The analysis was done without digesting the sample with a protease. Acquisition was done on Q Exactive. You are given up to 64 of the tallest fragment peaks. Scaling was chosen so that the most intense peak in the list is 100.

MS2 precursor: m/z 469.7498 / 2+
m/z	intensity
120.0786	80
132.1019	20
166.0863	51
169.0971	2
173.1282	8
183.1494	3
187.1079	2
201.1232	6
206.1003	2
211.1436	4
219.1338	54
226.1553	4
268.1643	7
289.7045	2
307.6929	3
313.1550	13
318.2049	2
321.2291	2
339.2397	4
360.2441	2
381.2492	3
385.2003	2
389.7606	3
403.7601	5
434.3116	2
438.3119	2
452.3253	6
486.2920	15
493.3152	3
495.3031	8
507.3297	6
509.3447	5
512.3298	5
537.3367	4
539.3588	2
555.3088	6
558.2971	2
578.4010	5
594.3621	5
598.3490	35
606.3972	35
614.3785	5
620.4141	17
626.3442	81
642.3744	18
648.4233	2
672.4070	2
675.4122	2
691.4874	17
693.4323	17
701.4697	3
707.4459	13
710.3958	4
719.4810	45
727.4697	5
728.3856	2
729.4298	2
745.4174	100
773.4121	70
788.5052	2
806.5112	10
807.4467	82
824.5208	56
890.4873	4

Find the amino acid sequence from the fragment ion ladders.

The precursor m/z of 469.7498 at charge 2+ translates to a neutral mass of 937.485 Da.

y ladder from the C-terminus, baseline water + proton = 19.018:
y1 166.0863: +147.0685 = F
y2 313.1550: +147.0687 = F
y? 710.3958: +397.2408 = residues left unassigned
y? 807.4467: +97.0509 = P
Final y -> MH+: 131.05 = M

The b ions, taken from the N-terminus, build up from a proton (1.007):
b? 385.2003: +384.1930 = residues left unassigned
b? 555.3088: +170.1085 = a gap that fits A + V, or G + L/I (order open)
b? 626.3442: +71.0354 = A
b? 773.4121: +147.0679 = F
From the final b ion to the full peptide (MH+, water subtracted): 147.07 = F

Given the precursor mass, the b ion at 385.2003 and the y ion at 710.3958 break bonds that are 156.10 apart: R

These singly charged ions give only part of the sequence: MPR[gap 170.1085]AFF.

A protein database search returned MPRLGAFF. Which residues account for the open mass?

170.1085: LG, 170.106 by calculation
Its calculated mass is 937.484 Da, and the precursor gives 937.485.

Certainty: 99%
Peak annotations: 745.4174 a7, 807.4467 y7, 626.3442 b6, 120.0786 imm(F), 773.4121 b7, 166.0863 y1, 598.3490 a6, 642.3744 internal PRLGAF, 313.1550 y2, 495.3031 internal PRLGA, 555.3088 b5, 710.3958 y6, 385.2003 b3